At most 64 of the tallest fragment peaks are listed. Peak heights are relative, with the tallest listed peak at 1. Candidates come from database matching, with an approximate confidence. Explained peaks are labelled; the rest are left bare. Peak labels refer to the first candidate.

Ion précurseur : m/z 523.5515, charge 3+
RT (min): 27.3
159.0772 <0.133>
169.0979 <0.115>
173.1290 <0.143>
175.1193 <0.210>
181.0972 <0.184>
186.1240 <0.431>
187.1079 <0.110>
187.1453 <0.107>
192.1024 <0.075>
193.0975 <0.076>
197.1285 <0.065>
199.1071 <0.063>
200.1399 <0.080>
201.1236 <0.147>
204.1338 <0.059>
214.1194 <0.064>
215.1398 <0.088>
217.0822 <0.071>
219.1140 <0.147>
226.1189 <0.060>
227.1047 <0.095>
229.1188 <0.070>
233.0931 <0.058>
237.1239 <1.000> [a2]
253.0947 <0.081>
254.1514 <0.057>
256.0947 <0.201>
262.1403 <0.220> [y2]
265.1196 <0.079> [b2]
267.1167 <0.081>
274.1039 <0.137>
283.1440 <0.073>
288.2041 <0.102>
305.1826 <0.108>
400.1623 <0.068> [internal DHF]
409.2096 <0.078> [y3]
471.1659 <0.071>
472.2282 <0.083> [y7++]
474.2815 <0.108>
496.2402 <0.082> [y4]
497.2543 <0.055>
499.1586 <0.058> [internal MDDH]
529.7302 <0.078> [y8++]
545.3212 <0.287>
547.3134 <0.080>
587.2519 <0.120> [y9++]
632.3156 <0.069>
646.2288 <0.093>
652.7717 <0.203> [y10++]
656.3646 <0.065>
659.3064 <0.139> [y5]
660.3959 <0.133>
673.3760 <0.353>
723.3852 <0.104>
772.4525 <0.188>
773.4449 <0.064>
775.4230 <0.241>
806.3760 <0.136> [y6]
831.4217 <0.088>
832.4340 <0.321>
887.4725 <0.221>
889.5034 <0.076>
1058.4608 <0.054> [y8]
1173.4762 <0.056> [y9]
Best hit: TYMDDHFYSFDK
Confidence: 0.99
Error: +2.4 ppm | Matched intensity: 29% | Bonds covered: 9 of 11 | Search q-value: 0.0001 | Precursor neutral mass: 1567.633 Da

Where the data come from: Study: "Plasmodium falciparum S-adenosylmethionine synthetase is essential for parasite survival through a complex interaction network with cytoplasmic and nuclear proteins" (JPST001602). Sample details: organism: Plasmodium falciparum; strain: NF54; extract: streptavidin pull-down of biotinylated proteins; method: nanoLC-MS/MS Orbitrap Exploris 480 DDA positive mode. The sample was digested using trypsin. Spectra were acquired by HCD fragmentation.